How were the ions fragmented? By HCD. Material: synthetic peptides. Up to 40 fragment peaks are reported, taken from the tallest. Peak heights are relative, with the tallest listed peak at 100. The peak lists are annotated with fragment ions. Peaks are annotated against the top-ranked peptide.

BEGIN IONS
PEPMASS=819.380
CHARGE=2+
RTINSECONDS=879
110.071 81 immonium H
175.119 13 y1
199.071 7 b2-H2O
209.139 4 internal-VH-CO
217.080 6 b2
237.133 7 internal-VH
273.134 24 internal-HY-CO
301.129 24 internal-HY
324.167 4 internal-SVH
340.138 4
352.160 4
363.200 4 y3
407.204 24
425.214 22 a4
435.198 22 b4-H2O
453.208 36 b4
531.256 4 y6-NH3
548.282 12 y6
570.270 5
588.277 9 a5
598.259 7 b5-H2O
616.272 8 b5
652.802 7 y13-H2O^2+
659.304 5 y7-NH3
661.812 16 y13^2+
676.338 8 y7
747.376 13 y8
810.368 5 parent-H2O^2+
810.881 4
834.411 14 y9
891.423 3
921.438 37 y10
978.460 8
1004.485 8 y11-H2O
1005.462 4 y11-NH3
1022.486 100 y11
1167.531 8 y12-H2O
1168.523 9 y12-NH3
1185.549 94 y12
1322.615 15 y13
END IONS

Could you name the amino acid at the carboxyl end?
Arginine [R].

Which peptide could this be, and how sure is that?
ESVHYTSSAQGGASTR
Posterior probability: 99%

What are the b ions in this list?
b2, b4 and b5.